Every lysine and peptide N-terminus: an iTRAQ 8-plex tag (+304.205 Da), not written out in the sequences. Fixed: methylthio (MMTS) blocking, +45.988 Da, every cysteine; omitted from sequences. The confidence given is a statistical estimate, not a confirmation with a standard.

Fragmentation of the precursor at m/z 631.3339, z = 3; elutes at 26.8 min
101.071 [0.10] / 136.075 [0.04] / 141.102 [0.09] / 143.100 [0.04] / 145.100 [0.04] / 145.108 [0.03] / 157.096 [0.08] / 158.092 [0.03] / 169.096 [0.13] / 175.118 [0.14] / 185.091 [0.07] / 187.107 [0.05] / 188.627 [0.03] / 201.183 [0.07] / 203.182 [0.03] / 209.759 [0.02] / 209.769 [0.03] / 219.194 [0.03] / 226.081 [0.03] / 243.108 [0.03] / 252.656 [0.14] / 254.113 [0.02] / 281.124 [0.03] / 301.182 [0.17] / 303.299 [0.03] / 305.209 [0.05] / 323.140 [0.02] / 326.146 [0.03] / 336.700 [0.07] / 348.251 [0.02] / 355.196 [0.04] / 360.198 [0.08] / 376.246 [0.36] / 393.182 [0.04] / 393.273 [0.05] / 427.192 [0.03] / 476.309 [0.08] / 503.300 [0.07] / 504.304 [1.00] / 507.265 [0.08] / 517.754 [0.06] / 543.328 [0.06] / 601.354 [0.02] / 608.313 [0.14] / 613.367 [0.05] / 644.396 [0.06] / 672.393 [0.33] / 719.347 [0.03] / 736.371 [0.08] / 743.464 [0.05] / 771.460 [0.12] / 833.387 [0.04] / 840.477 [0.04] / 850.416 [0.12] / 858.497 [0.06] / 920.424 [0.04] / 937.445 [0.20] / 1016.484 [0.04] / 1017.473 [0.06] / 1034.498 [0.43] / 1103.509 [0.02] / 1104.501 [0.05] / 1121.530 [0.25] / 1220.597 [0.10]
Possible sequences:
* AQPAVSPSNQTFGQR (99%)
Mass error: -3.0 ppm
Explained intensity: 80%
Bond coverage: 13 of 14
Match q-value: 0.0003
Precursor neutral mass: 1890.980 Da
Residues whose order the peaks leave open: G13-Q14
Fragment assignments: 175.118 [y1+], 360.198 [y3+], 507.265 [y4+], 608.313 [y5+], 736.371 [y6+], 850.416 [y7+], 937.445 [y8+], 1034.498 [y9+], 517.754 [y9++], 1121.530 [y10+], 1220.597 [y11+], 376.246 [b1+], 504.304 [b2+], 601.354 [b3+], 672.393 [b4+], 771.460 [b5+], 858.497 [b6+], 158.092 [y1-NH3+], 719.347 [y6-NH3+], 833.387 [y7-NH3+], 920.424 [y8-NH3+], 1016.484 [y9-H2O+], 1017.473 [y9-NH3+], 1103.509 [y10-H2O+], 1104.501 [y10-NH3+], 840.477 [b6-H2O+], 348.251 [a1+], 476.309 [a2+], 644.396 [a4+], 743.464 [a5+], 141.102 [PA-CO internal], 157.096 [SP-CO internal], 169.096 [PA internal], 185.091 [SP internal], 187.107 [VS internal], 243.108 [NQ internal], 355.196 [PAVS internal], 427.192 [PSNQ internal], 101.071 [immonium Q], 305.209 [tag ion]

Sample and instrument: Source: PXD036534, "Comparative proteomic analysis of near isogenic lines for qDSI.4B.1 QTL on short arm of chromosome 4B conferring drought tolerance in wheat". The sample was sourced from Triticum aestivum. Experimental condition: strain: near-isogenic line pair qDSI.4B.1-8; material: flag leaf; time: 7 days after anthesis; fraction: 8. Cleaved with trypsin. Which instrument? Q Exactive HF.